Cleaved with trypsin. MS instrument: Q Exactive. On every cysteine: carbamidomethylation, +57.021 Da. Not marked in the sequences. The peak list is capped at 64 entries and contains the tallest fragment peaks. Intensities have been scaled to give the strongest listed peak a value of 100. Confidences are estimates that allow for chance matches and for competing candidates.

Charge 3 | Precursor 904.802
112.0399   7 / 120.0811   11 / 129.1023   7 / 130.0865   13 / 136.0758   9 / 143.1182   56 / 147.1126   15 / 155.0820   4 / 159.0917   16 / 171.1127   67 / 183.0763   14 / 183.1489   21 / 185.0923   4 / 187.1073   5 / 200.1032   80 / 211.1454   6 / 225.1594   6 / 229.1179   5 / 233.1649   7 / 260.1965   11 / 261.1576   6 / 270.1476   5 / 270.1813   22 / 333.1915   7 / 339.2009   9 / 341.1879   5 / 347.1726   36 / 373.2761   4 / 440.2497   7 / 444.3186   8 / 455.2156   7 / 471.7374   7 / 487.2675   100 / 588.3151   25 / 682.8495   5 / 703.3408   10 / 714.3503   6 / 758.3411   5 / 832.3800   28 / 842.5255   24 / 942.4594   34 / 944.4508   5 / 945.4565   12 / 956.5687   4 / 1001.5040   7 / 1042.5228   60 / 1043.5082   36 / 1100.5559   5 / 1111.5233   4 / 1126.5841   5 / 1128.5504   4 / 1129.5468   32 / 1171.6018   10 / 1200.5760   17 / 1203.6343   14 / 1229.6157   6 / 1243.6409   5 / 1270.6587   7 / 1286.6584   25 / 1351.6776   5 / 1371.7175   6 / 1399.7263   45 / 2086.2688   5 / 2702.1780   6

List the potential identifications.
AVVSTPERPAYVEIASPIEDTPGWK
Confidence: 99%

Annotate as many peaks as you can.
  129.1023 y(1)-H2O
  130.0865 y(1)-NH3
  136.0758 imm Y
  143.1182 a(2)
  147.1126 y(1)
  155.0820 internal PG
  159.0917 imm W
  171.1127 b(2)
  183.1489 internal PI-CO
  185.0923 internal SP
  187.1073 internal VS
  211.1454 internal PI
  229.1179 internal VE
  270.1813 b(3)
  333.1915 y(2)
  339.2009 b(4)-H2O
  440.2497 b(5)-H2O
  455.2156 internal PIED
  487.2675 y(4)
  588.3151 y(5)
  703.3408 y(6)
  832.3800 y(7)
  945.4565 y(8)
  1042.5228 y(9)
  1111.5233 y(10)-H2O
  1129.5468 y(10)
  1171.6018 b(11)
  1200.5760 y(11)
  1270.6587 b(12)
  1371.7175 a(13)
  1399.7263 b(13)

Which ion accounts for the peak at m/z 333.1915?
For m/z 333.1915, the assignment is y(2): the last 2 residues (WK), charge 1+.